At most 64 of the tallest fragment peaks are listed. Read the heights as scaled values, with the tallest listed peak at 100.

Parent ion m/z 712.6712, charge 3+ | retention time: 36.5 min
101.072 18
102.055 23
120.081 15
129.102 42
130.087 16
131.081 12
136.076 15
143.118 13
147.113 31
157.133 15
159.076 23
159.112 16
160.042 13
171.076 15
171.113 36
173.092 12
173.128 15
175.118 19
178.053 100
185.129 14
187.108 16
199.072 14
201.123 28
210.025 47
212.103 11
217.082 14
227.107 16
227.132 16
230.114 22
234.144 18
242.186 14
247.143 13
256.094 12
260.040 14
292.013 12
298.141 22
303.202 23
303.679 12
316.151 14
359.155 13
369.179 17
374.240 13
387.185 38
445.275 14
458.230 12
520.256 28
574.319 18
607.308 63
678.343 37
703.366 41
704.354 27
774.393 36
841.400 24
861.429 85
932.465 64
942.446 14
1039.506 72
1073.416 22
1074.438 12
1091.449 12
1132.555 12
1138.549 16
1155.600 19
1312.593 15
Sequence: VSEAATSDNESLASAEEAAGVK - very strong
Modified residues: none
Formula: C86H142N24O39
Intensity explained: 40%
Cleavages seen: 14 of 21
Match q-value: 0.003
Precursor neutral mass: 2134.992 Da
Explained peaks:
immonium E: 102.055
y1-H2O: 129.102
y1-NH3: 130.087
y1: 147.113
a2: 159.112
b2: 187.108
internal ASA-H2O: 212.103
internal ASA: 230.114
b3-H2O: 298.141
y3: 303.202
b3: 316.151
internal SEAA: 359.155
b4-H2O: 369.179
y4: 374.240
b4: 387.185
y5: 445.275
b5: 458.230
y6: 574.319
y7: 703.366
y8: 774.393
y9: 861.429
y10: 932.465
b11-NH3: 1074.438
b11: 1091.449

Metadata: Digest: trypsin. These spectra were measured on Q Exactive.